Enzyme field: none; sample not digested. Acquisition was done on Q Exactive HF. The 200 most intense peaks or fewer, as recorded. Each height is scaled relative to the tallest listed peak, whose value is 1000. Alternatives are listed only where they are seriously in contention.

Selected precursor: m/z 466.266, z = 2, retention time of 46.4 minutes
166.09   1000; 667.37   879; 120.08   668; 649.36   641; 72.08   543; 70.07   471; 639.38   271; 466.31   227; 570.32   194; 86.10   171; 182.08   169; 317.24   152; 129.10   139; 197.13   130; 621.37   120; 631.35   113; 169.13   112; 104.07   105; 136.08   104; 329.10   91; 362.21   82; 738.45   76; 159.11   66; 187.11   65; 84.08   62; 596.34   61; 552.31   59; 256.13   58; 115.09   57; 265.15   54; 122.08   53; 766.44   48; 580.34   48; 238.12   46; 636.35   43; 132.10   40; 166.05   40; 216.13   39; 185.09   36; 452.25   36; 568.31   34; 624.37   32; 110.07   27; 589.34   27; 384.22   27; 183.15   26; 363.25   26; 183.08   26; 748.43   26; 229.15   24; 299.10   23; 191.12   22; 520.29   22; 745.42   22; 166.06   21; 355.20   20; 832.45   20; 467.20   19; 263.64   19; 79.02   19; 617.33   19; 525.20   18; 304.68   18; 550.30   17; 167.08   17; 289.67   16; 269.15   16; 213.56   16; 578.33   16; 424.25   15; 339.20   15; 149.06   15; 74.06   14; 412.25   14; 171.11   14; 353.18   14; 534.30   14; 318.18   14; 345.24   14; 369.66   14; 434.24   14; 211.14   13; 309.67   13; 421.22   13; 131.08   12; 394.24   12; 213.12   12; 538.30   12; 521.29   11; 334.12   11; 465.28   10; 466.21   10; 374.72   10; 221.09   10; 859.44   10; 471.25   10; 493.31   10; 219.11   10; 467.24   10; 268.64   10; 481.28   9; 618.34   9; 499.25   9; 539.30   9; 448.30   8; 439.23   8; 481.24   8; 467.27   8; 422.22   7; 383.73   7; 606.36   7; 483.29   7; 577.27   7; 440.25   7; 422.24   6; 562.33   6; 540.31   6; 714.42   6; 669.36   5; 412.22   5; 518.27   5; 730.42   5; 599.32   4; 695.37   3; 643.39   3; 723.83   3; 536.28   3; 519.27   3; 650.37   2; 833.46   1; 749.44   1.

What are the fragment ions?
166.09 (y_1 +F), 265.15 (y_2 +V), 362.21 (y_3 +P), 617.33 (y_6 +PSA), 745.42 (y_7 +K), 832.45 (y_8 +S), 187.11 (b_2 +VS), 412.25 (b_4 +KP), 570.32 (b_6 +SA), 667.37 (b_7 +P), 766.44 (b_8 +V), 383.73 (b_8²⁺), 599.32 (y_6-H2O), 394.24 (b_4-H2O), 481.28 (b_5-H2O), 552.31 (b_6-H2O), 649.36 (b_7-H2O), 748.43 (b_8-H2O), 374.72 (b_8-H2O²⁺), 159.11 (a_2), 639.38 (a_7), 738.45 (a_8), 167.08 (int. PS-H2O), 169.13 (int. PV-CO), 185.09 (int. PS), 197.13 (int. PV), 216.13 (int. SK), 238.12 (int. PSA-H2O), 256.13 (int. PSA), 353.18 (int. PSAP), 355.20 (int. SAPV), 384.22 (int. KPSA), 452.25 (int. PSAPV), 70.07 (imm(P)), 72.08 (imm(V)), 84.08 (imm(K-NH3)), 120.08 (imm(F)), 650.37 (b_7-H2O 13C), 749.44 (b_8-H2O 13C), 833.46 (y_8 13C)

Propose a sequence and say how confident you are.
VSKPSAPVF
Estimated probability: 99%

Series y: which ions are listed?
y1, y2, y3, y6, y7 and y8.

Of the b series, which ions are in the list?
b2, b4, b6, b7 and b8.

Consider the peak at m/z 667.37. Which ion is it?
The ion at m/z 667.37 is b_7, corresponding to the first 7 residues (VSKPSAP), charge 1+.